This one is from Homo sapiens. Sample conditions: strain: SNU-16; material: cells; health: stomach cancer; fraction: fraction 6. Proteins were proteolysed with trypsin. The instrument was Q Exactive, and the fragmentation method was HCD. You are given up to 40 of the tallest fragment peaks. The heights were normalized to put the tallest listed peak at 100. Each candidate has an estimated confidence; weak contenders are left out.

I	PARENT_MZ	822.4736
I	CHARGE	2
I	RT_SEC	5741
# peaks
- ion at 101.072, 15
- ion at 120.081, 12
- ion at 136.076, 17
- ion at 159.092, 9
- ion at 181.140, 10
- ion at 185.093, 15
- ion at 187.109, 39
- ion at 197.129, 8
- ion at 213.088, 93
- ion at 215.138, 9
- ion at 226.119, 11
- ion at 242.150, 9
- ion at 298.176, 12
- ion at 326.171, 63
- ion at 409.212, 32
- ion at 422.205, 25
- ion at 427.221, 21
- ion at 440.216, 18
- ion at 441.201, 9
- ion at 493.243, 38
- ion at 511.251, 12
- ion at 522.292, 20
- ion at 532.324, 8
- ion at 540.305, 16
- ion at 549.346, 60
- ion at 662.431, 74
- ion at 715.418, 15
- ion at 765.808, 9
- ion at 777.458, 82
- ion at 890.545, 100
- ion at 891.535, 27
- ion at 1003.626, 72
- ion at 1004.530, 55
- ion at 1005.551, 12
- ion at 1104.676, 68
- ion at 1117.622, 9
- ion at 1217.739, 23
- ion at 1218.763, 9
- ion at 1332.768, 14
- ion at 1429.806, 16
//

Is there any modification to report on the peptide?
Modified: yes (a heavy SILAC label on R15).

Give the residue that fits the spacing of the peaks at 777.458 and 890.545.
The two peaks differ by 113.087; this matches leucine or isoleucine (L/I), residue mass 113.084.

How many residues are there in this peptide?
Number of residues: 15.

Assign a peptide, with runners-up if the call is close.
DVPDLTLIDLPGITR[Label:13C(6)]
Certainty: 99%

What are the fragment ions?
181.140: y1; 549.346: y5; 662.431: y6; 777.458: y7; 890.545: y8; 1003.626: y9; 1104.676: y10; 715.418: y13(2+); 532.324: y5-NH3; 187.109: a2; 185.093: internal PD-CO; 197.129: internal VP; 213.088: internal PD; 215.138: internal LT; 326.171: internal PDL; 427.221: internal PDLT; 540.305: internal PDLTL